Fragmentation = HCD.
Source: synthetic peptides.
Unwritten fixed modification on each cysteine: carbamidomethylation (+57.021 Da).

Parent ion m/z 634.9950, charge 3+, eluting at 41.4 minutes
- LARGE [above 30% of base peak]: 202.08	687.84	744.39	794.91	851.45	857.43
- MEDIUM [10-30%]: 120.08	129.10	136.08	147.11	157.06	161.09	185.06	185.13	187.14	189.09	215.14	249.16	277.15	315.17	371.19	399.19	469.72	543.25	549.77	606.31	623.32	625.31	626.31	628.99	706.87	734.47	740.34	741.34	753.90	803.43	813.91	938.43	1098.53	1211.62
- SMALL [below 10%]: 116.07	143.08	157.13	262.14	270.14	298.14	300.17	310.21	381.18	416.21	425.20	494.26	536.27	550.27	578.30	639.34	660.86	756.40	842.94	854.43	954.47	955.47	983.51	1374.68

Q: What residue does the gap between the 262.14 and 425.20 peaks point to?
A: Measured gap 163.06 versus residue mass 163.06: a match to tyrosine (Y).

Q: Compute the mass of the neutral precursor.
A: 1901.963 Da, calculated as (m/z − 1.00728) × 3.

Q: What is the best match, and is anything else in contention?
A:
#1 SNLTLYLDESKTLYDK | 0.99

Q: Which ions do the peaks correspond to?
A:
129.10	y1-H2O
136.08	imm Y
147.11	y1
185.06	b2-NH3
187.14	internal LT-CO
202.08	b2
215.14	internal LT
249.16	internal LY-CO
262.14	y2
277.15	internal LY
298.14	b3-NH3
315.17	b3
399.19	b4-NH3
416.21	b4
425.20	y3
549.77	y9^2
606.31	y10^2
628.99	parent-H2O^3
639.34	y5
687.84	y11^2
744.39	y12^2
794.91	y13^2
842.94	y14-NH3^2
851.45	y14^2
983.51	y8
1098.53	y9
1211.62	y10
1374.68	y11

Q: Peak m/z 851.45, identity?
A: For m/z 851.45, the assignment is y14^2: the last 14 residues (LTLYLDESKTLYDK), charge 2+.

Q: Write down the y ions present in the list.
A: y1, y2, y3, y5, y8, y9, y10, y11, y12, y13 and y14.

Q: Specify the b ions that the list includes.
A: b2, b3 and b4.

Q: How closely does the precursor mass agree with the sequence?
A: By calculation the m/z is 634.9947, which means an error of +0.5 ppm.